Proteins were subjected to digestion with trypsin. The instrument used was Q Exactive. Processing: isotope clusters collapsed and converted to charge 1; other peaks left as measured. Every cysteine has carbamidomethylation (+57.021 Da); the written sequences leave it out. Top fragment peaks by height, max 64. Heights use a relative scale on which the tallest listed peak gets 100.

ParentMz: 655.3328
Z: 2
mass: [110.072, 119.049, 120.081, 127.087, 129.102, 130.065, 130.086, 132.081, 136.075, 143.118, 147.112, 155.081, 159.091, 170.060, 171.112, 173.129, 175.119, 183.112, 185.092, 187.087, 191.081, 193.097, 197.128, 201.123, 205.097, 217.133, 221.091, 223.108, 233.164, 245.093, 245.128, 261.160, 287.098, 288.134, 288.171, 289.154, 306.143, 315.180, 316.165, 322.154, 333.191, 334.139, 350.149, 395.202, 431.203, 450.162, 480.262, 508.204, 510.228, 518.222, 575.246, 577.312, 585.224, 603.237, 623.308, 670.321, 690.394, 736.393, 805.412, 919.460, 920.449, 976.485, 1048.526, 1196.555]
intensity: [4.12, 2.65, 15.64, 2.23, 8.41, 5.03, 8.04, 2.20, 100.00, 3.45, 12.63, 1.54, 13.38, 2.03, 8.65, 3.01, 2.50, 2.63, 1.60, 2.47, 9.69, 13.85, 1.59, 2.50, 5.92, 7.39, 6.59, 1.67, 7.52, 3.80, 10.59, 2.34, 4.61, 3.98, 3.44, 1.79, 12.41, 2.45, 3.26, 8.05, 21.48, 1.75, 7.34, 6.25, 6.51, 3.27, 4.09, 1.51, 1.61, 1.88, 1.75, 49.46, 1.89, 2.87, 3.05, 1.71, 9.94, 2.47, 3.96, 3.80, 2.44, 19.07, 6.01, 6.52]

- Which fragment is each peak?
  147.112 (y1 +K); 333.191 (y2 +W); 480.262 (y3 +F); 577.312 (y4 +P); 690.394 (y5 +L); 919.460 (y7 +ND); 976.485 (y8 +G); 171.112 (b2 +LG); 129.102 (y1-H2O); 130.086 (y1-NH3); 315.180 (y2-H2O); 316.165 (b3-H2O); 603.237 (b6-NH3); 143.118 (a2); 193.097 (internal GY-CO); 217.133 (internal PF-CO); 221.091 (internal GY); 245.128 (internal PF); 287.098 (internal GND); 431.203 (internal PFW); 450.162 (internal YGND); 120.081 (imm. F); 136.075 (imm. Y); 159.091 (imm. W)

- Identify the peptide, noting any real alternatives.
  LGYGNDLPFWK (99%)